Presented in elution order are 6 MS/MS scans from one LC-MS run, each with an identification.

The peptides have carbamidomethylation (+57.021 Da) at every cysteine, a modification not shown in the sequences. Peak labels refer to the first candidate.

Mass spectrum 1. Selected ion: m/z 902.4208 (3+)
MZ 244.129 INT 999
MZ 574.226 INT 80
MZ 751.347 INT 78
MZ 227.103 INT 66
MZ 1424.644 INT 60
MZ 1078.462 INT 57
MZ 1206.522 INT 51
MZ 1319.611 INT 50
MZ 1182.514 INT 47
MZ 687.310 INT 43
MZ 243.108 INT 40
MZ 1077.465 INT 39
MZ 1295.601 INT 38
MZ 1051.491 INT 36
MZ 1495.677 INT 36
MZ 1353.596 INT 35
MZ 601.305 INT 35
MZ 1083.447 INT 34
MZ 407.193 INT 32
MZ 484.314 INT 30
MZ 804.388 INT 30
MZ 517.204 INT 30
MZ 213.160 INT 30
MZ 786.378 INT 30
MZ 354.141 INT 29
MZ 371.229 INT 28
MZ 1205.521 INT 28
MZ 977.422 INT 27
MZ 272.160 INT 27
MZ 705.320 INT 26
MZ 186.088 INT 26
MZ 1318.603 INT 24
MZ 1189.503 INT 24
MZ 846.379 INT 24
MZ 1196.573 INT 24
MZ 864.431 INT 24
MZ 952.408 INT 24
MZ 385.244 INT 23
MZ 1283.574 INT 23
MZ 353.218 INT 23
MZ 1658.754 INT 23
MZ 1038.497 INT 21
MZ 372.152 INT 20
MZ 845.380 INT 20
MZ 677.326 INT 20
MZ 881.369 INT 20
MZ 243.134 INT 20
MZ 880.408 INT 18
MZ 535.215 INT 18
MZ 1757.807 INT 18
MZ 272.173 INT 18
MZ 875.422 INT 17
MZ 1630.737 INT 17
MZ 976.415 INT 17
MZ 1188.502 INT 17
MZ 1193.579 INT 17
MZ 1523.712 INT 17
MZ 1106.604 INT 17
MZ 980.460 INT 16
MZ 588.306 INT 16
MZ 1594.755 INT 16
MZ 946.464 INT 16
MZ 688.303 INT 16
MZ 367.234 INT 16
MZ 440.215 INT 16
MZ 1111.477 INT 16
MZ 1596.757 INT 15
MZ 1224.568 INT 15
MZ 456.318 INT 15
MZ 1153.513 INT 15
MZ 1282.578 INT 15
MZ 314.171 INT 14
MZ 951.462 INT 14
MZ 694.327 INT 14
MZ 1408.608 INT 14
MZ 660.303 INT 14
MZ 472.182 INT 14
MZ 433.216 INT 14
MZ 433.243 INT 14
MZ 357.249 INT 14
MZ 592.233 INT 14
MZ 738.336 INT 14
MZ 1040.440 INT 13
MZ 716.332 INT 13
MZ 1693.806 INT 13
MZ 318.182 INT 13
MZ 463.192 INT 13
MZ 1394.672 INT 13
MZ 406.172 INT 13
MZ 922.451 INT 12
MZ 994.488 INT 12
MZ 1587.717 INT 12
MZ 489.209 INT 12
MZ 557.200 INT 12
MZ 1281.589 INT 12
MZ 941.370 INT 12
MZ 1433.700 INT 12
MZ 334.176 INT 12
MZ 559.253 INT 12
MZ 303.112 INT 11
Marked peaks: y2 +PQ at 244.129, y3 +Y at 407.193, b4 at 372.152, b5 +Y at 535.215, b6 +G at 592.233, b7 +L at 705.320, b8 +V at 804.388, b9 +A at 875.422, b10 +A at 946.464, y2-NH3 at 227.103, b4-H2O at 354.141, b5-H2O at 517.204, b6-H2O at 574.226, b7-H2O at 687.310, b8-H2O at 786.378, a7 at 677.326, internal-GQ at 186.088, internal-LV at 213.160, internal-GGQ at 243.108, internal-IE at 243.134, internal-AAC at 303.112, internal-IEA at 314.171, internal-YGL at 334.176, internal-GGQY at 406.172, internal-YGLV at 433.243
Sequences that fit:
1. EGGQYGLVAACAAGGQGHAMVIEAYPQ (prob. 90%)
Modifications: only the fixed ones
Explained intensity: 50%
Protein's organism: Dicentrarchus labrax

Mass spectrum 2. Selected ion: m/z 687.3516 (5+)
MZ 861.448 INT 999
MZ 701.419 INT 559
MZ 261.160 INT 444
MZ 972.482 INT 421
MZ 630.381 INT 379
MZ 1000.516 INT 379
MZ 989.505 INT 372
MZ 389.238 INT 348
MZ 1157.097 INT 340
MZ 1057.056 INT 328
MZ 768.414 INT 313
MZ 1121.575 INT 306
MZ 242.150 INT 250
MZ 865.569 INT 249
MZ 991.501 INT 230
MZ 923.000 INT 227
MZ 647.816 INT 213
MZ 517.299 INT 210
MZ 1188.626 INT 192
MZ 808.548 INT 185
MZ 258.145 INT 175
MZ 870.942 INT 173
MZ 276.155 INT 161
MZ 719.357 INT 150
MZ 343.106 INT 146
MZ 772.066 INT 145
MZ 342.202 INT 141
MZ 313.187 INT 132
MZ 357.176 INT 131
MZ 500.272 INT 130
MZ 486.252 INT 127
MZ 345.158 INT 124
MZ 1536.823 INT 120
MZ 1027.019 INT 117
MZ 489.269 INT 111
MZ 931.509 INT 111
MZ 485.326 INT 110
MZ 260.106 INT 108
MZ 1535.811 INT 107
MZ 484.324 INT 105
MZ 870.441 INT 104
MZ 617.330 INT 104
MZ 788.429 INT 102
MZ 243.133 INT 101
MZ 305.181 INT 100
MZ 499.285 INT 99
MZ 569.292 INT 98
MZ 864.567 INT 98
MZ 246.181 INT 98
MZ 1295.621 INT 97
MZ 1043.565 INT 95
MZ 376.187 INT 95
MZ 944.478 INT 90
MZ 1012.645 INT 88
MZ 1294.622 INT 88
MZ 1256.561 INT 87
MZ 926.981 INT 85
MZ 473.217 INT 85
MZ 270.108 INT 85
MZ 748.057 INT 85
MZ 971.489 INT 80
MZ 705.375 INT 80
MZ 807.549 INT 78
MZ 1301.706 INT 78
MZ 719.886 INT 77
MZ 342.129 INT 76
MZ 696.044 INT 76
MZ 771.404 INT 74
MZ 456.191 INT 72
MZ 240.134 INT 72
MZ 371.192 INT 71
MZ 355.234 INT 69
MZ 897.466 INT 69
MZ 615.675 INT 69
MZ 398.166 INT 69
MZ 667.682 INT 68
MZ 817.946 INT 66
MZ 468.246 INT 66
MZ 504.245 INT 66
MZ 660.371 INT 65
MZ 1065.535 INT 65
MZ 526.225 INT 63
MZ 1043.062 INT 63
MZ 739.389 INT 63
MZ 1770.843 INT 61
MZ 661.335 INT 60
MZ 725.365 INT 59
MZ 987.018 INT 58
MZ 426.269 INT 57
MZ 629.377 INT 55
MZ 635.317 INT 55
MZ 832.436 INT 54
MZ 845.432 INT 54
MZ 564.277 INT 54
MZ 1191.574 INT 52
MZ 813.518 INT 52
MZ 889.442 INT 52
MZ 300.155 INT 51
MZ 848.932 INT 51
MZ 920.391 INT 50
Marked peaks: y2 +EK at 276.155, y3 +L at 389.238, y4 +Q at 517.299, y5 +L at 630.381, y6 +A at 701.419, y7 +C at 861.448, y8 +Q at 989.505, y10 +AM at 1191.574, y27⁵⁺ at 635.317, b2 +IF at 261.160, b5 +LQD at 617.330, b17²⁺ at 1000.516, b18²⁺ +L at 1057.056, b19²⁺ +E at 1121.575, b19³⁺ at 748.057, b20²⁺ +A at 1157.097, y2-H2O at 258.145, y4-H2O at 499.285, y4-NH3 at 500.272, y8-H2O at 971.489, y8-NH3 at 972.482, y8-H2O²⁺ at 486.252, b17-H2O²⁺ at 991.501, internal-LQ at 242.150, internal-LE at 243.133, internal-MQ at 260.106, internal-GLE at 300.155, internal-ALQ at 313.187, internal-CAL at 345.158, internal-LQL at 355.234, internal-LQD at 357.176, internal-QLE at 371.192, internal-ALQL at 426.269, internal-QCAL at 473.217, internal-FLQD at 504.245
Sequences that fit:
1. IFLQDIKKPERDEWGSGLEAMQCALQLEK (prob. 90%)
Modifications: only the fixed ones
Explained intensity: 54%
Protein's organism: Dicentrarchus labrax

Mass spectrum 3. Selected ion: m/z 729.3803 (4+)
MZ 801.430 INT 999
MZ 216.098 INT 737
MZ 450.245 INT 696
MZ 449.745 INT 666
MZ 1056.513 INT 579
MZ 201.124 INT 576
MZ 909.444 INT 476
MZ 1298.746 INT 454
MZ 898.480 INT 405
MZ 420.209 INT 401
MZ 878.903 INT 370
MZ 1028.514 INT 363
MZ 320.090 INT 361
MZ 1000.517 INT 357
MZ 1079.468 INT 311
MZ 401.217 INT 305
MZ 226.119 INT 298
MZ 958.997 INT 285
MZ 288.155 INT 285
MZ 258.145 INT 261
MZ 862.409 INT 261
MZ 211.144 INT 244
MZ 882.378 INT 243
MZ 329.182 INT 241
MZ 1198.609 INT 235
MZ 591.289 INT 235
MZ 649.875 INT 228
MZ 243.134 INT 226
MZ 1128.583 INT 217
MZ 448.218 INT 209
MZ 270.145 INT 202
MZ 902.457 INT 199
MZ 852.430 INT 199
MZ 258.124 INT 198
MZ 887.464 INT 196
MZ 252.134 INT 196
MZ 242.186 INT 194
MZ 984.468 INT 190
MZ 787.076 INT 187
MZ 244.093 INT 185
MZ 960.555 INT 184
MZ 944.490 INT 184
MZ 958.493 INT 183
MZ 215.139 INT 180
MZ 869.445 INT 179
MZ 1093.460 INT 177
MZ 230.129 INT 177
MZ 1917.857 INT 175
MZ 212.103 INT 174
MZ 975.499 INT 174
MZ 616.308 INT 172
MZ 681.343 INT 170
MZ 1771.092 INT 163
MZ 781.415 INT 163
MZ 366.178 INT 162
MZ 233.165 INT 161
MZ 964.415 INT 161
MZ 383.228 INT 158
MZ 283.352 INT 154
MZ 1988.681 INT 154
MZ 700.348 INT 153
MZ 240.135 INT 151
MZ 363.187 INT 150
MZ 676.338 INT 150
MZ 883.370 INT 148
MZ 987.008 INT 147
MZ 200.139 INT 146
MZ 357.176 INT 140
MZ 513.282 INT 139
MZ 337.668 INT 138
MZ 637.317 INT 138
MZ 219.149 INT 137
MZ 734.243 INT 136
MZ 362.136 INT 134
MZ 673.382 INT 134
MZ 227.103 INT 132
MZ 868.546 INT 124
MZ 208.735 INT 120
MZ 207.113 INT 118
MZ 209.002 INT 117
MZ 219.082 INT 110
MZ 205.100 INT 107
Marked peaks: y6 at 591.289, y8 +PL at 801.430, y8²⁺ at 401.217, y9 +P at 898.480, y9²⁺ at 449.745, b2 +SL at 201.124, b3 +S at 288.155, b17²⁺ at 958.493, b23³⁺ at 852.430, y2-H2O at 200.139, b3-H2O at 270.145, b4-H2O at 383.228, y9²⁺ 13C at 450.245, b17²⁺ 13C at 958.997
Sequences that fit:
1. SLSISCKEELEAIRDALTPPLACAAAK (prob. 90%)
Modifications: only the fixed ones
Explained intensity: 27%
Protein's organism: Dicentrarchus labrax

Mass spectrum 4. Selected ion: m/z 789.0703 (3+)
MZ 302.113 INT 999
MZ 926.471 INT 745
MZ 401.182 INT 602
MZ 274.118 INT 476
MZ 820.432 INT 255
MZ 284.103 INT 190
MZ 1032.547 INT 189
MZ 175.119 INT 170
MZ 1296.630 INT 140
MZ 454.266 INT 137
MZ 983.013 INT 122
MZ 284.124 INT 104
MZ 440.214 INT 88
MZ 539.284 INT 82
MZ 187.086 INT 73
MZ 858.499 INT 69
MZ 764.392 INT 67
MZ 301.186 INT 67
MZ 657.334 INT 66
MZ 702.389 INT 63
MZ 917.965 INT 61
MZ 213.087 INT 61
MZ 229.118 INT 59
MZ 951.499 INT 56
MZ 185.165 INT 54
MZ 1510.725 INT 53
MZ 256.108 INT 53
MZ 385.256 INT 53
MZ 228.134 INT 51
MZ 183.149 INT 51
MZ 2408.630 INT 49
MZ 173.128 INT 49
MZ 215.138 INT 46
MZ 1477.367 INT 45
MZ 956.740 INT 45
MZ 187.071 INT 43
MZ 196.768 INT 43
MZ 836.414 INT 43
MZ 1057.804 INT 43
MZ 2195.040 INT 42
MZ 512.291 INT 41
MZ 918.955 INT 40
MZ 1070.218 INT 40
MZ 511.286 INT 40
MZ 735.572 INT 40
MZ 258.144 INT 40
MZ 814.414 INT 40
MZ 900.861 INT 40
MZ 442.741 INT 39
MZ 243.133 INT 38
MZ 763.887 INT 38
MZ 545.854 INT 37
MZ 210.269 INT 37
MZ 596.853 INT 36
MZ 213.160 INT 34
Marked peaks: y1 +R at 175.119, y3 +PL at 385.256, y6 +GPY at 702.389, y7 +R at 858.499, y11²⁺ at 657.334, y13²⁺ +NV at 763.887, y14²⁺ +L at 820.432, y16²⁺ +PD at 926.471, y17²⁺ +I at 983.013, y18²⁺ +V at 1032.547, b2 +DW at 302.113, b3 +V at 401.182, y11-NH3 at 1296.630, y16-NH3²⁺ at 917.965, b2-H2O at 284.103, a2 at 274.118, internal-VI-CO at 185.165, internal-PD at 213.087, internal-VI at 213.160, internal-LN at 228.134, internal-DL at 229.118, internal-PDLN at 440.214, internal-PDLNV at 539.284, y13²⁺ 13C at 764.392
Sequences that fit:
1. DWVIPDLNVPENDRGPYPLR (prob. 99%)
Modifications: none
Explained intensity: 75%
Protein's organism: Dicentrarchus labrax

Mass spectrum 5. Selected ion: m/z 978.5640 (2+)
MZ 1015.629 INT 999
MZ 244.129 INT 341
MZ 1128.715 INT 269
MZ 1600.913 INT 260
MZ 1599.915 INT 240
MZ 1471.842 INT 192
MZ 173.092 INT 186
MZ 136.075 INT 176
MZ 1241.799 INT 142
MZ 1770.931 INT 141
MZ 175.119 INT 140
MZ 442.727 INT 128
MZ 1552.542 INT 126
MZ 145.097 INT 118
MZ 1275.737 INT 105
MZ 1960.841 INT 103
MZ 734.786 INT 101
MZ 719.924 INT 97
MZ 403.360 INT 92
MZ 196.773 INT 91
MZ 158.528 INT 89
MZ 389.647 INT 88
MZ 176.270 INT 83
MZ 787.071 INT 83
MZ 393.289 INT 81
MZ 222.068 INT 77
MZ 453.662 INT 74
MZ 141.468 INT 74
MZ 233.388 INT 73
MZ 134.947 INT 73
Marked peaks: y1 +R at 175.119, y9 at 1015.629, y10 +L at 1128.715, y11 +L at 1241.799, y13 +DD at 1471.842, y15 +GA at 1599.915, b2 +TA at 173.092, b3 +A at 244.129, a2 at 145.097, y15 13C at 1600.913
Sequences that fit:
1. TAAIGADDLLPILSFVALR (prob. 90%)
Modifications: none
Explained intensity: 60%

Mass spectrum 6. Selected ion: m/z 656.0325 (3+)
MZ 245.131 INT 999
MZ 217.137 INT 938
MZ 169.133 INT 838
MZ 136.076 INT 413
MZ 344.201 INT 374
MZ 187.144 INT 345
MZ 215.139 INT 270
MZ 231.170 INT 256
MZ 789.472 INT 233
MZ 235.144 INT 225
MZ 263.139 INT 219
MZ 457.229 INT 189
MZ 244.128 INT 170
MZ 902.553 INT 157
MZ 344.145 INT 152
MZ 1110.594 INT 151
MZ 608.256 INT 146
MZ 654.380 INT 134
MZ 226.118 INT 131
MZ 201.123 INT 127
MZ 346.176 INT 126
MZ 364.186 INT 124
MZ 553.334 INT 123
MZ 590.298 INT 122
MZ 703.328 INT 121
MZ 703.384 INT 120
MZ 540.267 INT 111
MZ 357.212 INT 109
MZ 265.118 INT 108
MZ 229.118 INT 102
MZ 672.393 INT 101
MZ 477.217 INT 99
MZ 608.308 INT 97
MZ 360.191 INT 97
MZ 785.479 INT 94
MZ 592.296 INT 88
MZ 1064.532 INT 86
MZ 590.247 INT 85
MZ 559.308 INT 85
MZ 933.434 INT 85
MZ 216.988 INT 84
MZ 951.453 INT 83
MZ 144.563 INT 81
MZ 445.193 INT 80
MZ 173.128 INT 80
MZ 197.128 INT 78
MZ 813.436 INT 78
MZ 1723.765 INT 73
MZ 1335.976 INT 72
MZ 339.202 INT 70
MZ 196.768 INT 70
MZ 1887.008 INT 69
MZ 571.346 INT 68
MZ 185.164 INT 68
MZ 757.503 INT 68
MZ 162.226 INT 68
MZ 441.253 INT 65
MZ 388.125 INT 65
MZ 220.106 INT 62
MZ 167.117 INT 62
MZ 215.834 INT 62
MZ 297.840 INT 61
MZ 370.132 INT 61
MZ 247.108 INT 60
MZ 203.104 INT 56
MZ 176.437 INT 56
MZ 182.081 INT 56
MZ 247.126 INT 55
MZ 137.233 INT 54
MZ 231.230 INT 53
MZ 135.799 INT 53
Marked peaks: y2 +LV at 231.170, y7 at 789.472, y8 +I at 902.553, b2 +LM at 245.131, b3 +V at 344.201, b5 +YT at 608.308, b8 +IDD at 951.453, b9 +L at 1064.532, b5-H2O at 590.298, b6-H2O at 703.384, b8-H2O at 933.434, a2 at 217.137, internal-IDD at 344.145, internal-VYT-H2O at 346.176, internal-IDK at 357.212, internal-VYT at 364.186, internal-TIDD at 445.193, internal-IDDL at 457.229, Y immonium at 136.076
Sequences that fit:
1. LMVYTIDDLIDKLTTLV (prob. 90%)
Modifications: none
Explained intensity: 45%

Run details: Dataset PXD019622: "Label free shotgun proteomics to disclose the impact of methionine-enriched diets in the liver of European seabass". Material from Dicentrarchus labrax was analysed. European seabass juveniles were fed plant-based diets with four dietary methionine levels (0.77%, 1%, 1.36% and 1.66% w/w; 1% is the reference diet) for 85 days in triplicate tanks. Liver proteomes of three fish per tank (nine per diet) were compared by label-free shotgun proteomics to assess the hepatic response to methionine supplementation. Liver protein extracted in urea/thiourea/CHAPS, 2-D cleanup, SP3 preparation, Trypsin/LysC digestion; nanoLC on 50 cm C18 EASY-Spray column coupled to Q Exactive, positive DDA top-10 HCD; TOP3 precursor-intensity label-free quantification. Digested with trypsin. Spectrometer: Q Exactive.